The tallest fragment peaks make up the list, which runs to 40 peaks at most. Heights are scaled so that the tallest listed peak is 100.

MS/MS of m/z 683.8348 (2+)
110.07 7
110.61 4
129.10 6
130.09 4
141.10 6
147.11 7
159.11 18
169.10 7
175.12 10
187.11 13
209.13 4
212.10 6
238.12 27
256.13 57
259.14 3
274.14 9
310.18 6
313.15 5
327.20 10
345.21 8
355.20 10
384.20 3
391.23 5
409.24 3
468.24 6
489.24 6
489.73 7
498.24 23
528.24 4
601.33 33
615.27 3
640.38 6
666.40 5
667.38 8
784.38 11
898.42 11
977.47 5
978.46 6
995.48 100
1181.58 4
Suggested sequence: VFHHNAWDNVK [60%]
Fragment matches: y1 +K 147.11, b3 +VFH 384.20, y1-H2O 129.10, y1-NH3 130.09, immonium H 110.07

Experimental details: Organism(s): Mus musculus. Enzyme: trypsin. MS/MS on Orbitrap Exploris 480, fragmentation by HCD.